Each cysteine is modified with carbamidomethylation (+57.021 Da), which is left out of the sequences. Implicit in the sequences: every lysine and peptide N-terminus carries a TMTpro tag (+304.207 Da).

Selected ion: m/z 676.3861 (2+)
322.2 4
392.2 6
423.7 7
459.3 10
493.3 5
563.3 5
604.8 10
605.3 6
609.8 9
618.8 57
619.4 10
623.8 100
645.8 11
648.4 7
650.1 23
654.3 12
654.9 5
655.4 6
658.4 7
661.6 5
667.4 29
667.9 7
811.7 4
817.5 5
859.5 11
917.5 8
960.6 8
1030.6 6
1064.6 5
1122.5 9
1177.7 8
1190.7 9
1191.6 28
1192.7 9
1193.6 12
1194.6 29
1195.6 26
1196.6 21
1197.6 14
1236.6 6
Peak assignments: y6 (648.4), y8 (859.5), y9 (960.6), b1 (392.2), b2 (493.3), b7 (917.5), b8 (1064.6), b9 (1177.7), p-H2O++ (667.4)
Leading candidate: STPNAAAFLR
Confidence: 90%
Not ruled out: nothing close
Modified residues: only the fixed ones | Precursor error: -0.3 ppm | Bond coverage: 6 of 9 | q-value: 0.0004 | Order not fixed by the main ion series: P3-N4

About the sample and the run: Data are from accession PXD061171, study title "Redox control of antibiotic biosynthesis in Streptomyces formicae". Sampled organism(s): Streptomyces formicae. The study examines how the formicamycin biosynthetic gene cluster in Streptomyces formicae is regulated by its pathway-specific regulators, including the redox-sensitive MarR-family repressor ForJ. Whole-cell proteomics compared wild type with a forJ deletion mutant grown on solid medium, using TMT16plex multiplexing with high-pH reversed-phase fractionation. Conditions of this sample: material: whole-cell biomass; medium: SFM agar; time: 5 days growth. The sample was digested using trypsin. Fragmentation was carried out by CID, with Orbitrap Eclipse as the instrument. Fragment m/z values are accurate only to about 0.5.